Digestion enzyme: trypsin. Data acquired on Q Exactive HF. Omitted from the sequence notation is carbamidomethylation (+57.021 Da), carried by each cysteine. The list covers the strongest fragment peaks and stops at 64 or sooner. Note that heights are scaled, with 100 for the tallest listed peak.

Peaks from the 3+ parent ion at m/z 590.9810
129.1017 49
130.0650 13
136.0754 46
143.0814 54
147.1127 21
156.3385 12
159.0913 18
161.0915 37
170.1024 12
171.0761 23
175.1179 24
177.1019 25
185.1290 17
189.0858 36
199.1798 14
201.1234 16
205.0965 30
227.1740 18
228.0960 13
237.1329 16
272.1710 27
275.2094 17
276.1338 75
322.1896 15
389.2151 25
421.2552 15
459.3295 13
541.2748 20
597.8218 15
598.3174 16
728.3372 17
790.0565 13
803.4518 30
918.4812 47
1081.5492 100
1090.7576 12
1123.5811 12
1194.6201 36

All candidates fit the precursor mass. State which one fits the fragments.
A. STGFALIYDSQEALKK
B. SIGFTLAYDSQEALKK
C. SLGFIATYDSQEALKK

Option A: STGFALIYDSQEALKK. Matched b and y ions stand at 10 for A, 8 for B and 8 for C.

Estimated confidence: 0.99
What each peak is: 147.11 is y1, 275.21 is y2, 459.33 is y4, 803.45 is y7, 918.48 is y8, 1081.55 is y9, 541.27 is y9++, 1194.62 is y10, 597.82 is y10++, 189.09 is b2, 129.10 is y1-H2O, 171.08 is b2-H2O, 228.10 is b3-H2O, 161.09 is a2, 177.10 is internal GF-CO, 185.13 is internal AL, 199.18 is internal LI-CO, 205.10 is internal GF, 227.17 is internal LI, 276.13 is internal GFA, 389.22 is internal GFAL, 136.08 is immonium Y